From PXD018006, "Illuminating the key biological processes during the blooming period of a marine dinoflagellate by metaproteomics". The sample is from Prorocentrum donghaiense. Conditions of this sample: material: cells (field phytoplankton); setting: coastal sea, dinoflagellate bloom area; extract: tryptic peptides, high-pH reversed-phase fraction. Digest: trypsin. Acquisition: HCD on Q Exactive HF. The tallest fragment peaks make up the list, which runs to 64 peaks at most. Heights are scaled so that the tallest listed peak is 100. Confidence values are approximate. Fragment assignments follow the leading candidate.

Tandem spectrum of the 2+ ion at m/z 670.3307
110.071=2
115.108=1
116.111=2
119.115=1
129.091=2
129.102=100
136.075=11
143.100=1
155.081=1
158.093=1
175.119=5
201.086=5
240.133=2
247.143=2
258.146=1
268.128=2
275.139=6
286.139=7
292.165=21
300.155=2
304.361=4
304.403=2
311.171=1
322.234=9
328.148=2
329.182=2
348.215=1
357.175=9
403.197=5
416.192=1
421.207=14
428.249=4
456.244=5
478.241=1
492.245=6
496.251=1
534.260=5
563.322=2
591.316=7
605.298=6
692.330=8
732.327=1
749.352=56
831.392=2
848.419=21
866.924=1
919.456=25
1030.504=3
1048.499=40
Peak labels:
749.352: y9
1048.499: y12
919.456: y11
848.419: y10
292.165: b2
421.207: b3
136.075: immonium Y
357.175: internal EAVG
692.330: y8
591.316: b5
605.298: y7
492.245: b4
275.139: b2-NH3
175.119: y1
403.197: b3-H2O
534.260: y6
201.086: internal EA
428.249: internal KEAV
240.133: internal KE-H2O
300.155: internal EAV
329.182: internal KEA
831.392: y10-NH3
258.146: internal KE
416.192: y5-NH3
311.171: internal KEA-H2O
158.093: y1-NH3
732.327: y9-NH3
Top hit: YKEAVGSATSGGGR
Chance of being right: 99%
Chemical formula: C55H90N18O21
Mass error: -4.4 ppm
Backbone bonds with an ion: 8 of 13
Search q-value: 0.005